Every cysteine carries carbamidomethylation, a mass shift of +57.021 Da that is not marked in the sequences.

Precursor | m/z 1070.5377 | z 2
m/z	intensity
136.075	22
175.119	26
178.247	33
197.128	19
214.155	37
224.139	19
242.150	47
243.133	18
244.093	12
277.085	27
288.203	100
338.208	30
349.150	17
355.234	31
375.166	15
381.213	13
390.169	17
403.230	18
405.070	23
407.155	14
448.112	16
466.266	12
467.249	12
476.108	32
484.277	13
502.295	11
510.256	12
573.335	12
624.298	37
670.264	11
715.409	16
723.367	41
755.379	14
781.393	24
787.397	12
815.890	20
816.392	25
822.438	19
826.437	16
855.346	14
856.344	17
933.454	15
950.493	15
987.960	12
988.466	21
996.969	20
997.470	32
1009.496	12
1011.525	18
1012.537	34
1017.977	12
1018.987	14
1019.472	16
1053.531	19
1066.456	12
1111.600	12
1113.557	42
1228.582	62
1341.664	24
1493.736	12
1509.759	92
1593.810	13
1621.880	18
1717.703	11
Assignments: {"y3 +YAK": 381.21, "y4 +E": 510.26, "y5 +N": 624.30, "y6 +V": 723.37, "y7 +V": 822.44, "y8 +Q": 950.49, "y9 +Y": 1113.56, "y10 +N[Deamidated]": 1228.58, "y11 +L": 1341.66, "y13 +PA": 1509.76, "y13++": 755.38, "b2 +QL": 242.15, "b3 +I": 355.23, "b4 +E": 484.28, "b2-H2O": 224.14, "b3-NH3": 338.21, "b4-H2O": 466.27, "b4-NH3": 467.25, "b7-H2O": 781.39, "b9-H2O": 1009.50, "a2": 214.16, "internal IE": 243.13, "internal NE": 244.09, "internal EM[Oxidation]": 277.09, "internal IEM[Oxidation]": 390.17, "internal N[Deamidated]YQ": 407.16, "Imm-Y": 136.08}
Candidate sequences:
* QLIEM[Oxidation]PALN[Deamidated]YQVVNEYAK	0.99
Modifications: oxidation on M5 and deamidation on N9
Formula: C96H150N22O31S
Calculated monoisotopic mass: 2139.0558 Da
Error: +2.4 ppm
Bond coverage: 13 of 17
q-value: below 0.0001
Order taken from the database: Q1-L2, P6-A7, Y16-K18

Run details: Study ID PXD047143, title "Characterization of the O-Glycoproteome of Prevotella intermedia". The biological material was derived from Prevotella intermedia ATCC 25611 = DSM 20706. Experimental condition: strain: ATCC 25611. Cleaved with trypsin. Mass spectrometer used: Orbitrap Fusion Lumos.